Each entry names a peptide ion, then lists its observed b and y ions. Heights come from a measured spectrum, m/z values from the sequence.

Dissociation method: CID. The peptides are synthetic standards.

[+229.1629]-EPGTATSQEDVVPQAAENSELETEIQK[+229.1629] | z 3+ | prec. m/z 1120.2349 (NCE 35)
359.213; 5 b1
376.276; 8 y1
504.334; 11 y2
614.335; 4 b4
617.418; 13 y3
685.372; 4 b5
710.380; 1 y10++
746.461; 7 y4
774.901; 1 y11++
786.419; 5 b6
810.420; 2 y12++
845.938; 1 y13++
847.509; 15 y5
873.452; 3 b7
958.494; 100 y15++
976.551; 10 y6
1001.510; 4 b8
1008.028; 24 y16++
1057.562; 5 y17++
1089.635; 22 y7
1130.553; 2 b9
1179.597; 2 y19++
1218.678; 3 y8
1243.627; 1 y20++
1245.580; 5 b10
1287.143; 1 y21++
1305.710; 4 y9
1337.667; 1 y22++
1344.648; 22 b11
1373.185; 2 y23++
1419.753; 5 y10
1443.716; 82 b12
1500.746; 3 y26++
1540.769; 6 b13
1548.795; 3 y11
1619.833; 3 y12
1668.828; 2 b14
1739.865; 2 b15
1810.902; 1 b16
1915.981; 6 y15
1939.945; 1 b17

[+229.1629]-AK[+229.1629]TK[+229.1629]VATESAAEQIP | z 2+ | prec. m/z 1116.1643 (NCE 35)
759.513; 5 b3
802.503; 2 b9++
838.021; 5 b10++
873.540; 8 b11++
938.061; 17 b12++
1002.091; 78 b13++
1058.633; 100 b14++
1215.839; 1 b5
1516.967; 1 b8

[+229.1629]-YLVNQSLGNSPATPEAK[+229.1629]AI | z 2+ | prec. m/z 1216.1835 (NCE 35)
393.234; 11 b1
506.318; 22 b2
560.397; 14 y3
605.386; 22 b3
631.434; 19 y4
719.429; 22 b4
760.477; 5 y5
847.488; 41 b5
856.973; 3 y15++
857.529; 100 y6
913.994; 3 y16++
934.520; 32 b6
958.577; 22 y7
1020.070; 11 y18++
1029.614; 27 y8
1047.604; 38 b7
1104.625; 19 b8
1115.118; 59 b17++
1126.667; 81 y9
1150.636; 49 b18++
1218.668; 8 b9
1305.700; 43 b10
1327.742; 11 y11
1384.763; 43 y12
1402.753; 3 b11
1473.790; 14 b12
1497.847; 14 y13
1574.838; 41 b13
1584.879; 24 y14
1712.938; 8 y15
1800.933; 5 b15
1826.981; 19 y16
1926.049; 5 y17